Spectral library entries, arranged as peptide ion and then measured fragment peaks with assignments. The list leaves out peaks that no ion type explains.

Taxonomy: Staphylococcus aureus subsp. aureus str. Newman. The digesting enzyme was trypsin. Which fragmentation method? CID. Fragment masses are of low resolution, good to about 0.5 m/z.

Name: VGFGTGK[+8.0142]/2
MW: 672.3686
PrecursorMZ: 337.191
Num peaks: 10
120.1 7 imm. F
129.0 5 a2
157.1 25 b2
259.1 17 y5++
304.2 8 b3
313.1 2 y3
328.1 26 precursor-H2O++
370.2 24 y4
517.3 98 y5
574.3 100 y6
Confidence: 0.98

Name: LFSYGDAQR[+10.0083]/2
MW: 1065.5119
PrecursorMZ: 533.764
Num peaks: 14
233.2 16 a2
261.2 14 b2
348.2 6 b3
394.7 11 y7-H2O++
477.3 4 y8++
482.3 2 y4-NH3
493.3 5 b4-H2O
499.2 4 y4
511.2 4 b4
524.7 100 precursor-H2O++
556.3 17 y5
719.4 13 y6
788.4 5 y7-H2O
806.5 80 y7
Confidence: 0.99

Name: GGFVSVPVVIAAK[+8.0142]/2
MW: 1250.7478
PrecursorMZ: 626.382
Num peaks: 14
333.3 10 a4
361.3 14 b4
430.2 16 b5-H2O
448.2 12 b5
529.3 34 b6-H2O
547.3 34 b6
569.4 14 y11++
608.3 75 y6
609.1 37 y6 M+1
617.1 77 precursor-H2O++
705.5 100 y7
804.7 24 y8
891.6 67 y9
990.7 12 y10
Confidence: 0.99

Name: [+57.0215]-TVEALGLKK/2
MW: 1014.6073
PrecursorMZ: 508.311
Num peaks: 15
230.1 25 a2
258.2 11 b2
387.3 6 b3
445.4 10 y4
458.5 15 b4
499.1 65 precursor-H2O++
558.5 6 y5
571.5 5 b5
610.4 15 b6-H2O
629.5 18 y6
630.6 6 y6 M+1
740.5 10 y7-H2O
758.6 100 y7
759.5 6 y7 M+1
857.6 6 y8
Confidence: 0.90